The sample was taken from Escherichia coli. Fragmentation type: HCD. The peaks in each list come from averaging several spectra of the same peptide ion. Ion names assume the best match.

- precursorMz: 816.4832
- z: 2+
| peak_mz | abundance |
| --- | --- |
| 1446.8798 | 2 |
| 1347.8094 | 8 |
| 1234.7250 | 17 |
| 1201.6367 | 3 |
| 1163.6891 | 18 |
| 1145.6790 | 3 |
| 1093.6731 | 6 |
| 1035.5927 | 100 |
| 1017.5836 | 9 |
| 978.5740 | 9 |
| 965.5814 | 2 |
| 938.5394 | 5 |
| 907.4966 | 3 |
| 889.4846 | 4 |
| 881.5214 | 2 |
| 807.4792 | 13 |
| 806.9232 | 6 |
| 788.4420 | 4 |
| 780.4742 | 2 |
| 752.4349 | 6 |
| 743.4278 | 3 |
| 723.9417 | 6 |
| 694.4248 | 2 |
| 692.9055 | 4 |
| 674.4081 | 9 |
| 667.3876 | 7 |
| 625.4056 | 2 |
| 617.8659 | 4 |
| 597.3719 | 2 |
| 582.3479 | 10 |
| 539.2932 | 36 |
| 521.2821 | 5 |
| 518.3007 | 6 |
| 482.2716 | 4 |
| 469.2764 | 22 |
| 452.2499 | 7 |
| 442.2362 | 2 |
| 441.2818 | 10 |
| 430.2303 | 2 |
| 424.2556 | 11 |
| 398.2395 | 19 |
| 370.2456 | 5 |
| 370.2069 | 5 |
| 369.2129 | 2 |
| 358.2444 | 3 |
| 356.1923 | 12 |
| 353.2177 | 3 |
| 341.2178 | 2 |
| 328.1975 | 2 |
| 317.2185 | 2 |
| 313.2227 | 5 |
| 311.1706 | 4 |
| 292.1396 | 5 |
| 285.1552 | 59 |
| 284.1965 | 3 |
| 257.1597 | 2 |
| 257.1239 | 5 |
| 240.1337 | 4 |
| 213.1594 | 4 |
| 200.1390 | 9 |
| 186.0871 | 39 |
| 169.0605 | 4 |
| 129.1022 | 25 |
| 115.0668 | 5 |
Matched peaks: 442.2362 [y3], 539.2932 [y4], 667.3876 [y5], 780.4742 [y6], 881.5214 [y7], 938.5394 [y8], 1035.5927 [y9], 518.3007 [y9²⁺], 1163.6891 [y10], 582.3479 [y10²⁺], 1234.7250 [y11], 617.8659 [y11²⁺], 1347.8094 [y12], 674.4081 [y12²⁺], 1446.8798 [y13], 723.9417 [y13²⁺], 186.0871 [b2], 285.1552 [b3], 398.2395 [b4], 469.2764 [b5], 597.3719 [b6], 694.4248 [b7], 965.5814 [b10], 1093.6731 [b11], 743.4278 [b14²⁺], 129.1022 [y1-H2O], 521.2821 [y4-H2O], 1017.5836 [y9-H2O], 1145.6790 [y10-H2O], 169.0605 [b2-NH3], 452.2499 [b5-NH3], 257.1597 [a3], 370.2456 [a4], 441.2818 [a5], 807.4792 [prec-H2O²⁺], 200.1390 [internal AK], 213.1594 [internal VL], 284.1965 [internal VLA], 313.2227 [internal LAK], 341.2178 [internal QVL], 369.2129 [internal PGTI]
Potential peptides:
#1 GQVLAKPGTIKPHT[Carbamidomethyl]K (0.99)
Formula: C73H126N22O20; Calculated monoisotopic mass: 1630.9519 Da; Cleavages seen: 12 of 14; Order not fixed by the main ion series: G1-Q2, H13-T14